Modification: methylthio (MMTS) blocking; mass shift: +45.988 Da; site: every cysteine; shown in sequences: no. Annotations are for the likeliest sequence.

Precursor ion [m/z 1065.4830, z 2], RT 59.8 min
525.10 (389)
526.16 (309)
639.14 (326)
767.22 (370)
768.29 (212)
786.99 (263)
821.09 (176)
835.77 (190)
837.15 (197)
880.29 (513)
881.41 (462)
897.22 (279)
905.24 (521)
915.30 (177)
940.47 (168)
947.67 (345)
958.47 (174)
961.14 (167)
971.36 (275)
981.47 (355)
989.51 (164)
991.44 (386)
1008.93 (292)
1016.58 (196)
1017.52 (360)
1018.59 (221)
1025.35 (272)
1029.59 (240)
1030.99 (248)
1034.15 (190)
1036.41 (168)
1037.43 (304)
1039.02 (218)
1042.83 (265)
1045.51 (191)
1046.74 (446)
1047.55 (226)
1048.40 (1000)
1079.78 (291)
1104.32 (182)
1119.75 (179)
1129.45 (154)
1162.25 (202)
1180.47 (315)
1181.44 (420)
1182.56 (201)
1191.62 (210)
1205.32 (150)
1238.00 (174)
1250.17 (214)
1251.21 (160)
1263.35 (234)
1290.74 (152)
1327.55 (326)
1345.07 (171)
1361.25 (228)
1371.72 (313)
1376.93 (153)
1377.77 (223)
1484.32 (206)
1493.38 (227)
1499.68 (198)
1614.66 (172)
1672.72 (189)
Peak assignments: 525.10 -> y4, 767.22 -> y6 +EL, 880.29 -> y7 +L, 1180.47 -> y10 +TAQ, 1327.55 -> y11 +F, 1499.68 -> y13 +GN(deam), 835.77 -> y15++ +GN, 1034.15 -> b10-NH3, 1104.32 -> b11-H2O, 768.29 -> y6 iso1
Best candidate: TNDEGNGN(deam)FTAQLELTNYK (about even, 60%) or TNDEGN(deam)GNFTAQLELTNYK (less likely, 30%) or TN(deam)DEGNGNFTAQLELTNYK (less likely, 5%)

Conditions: Species in the dataset: Caenorhabditis elegans and Homo sapiens. The sample: material: whole worms; genotype: HA::PAQR-2 (endogenous tag); extract: anti-HA immunoprecipitate; method: Orbitrap Fusion, CID ion trap. Enzyme used for proteolysis: trypsin. Fragmentation by CID. MS2 resolution: low (0.5 m/z tolerance).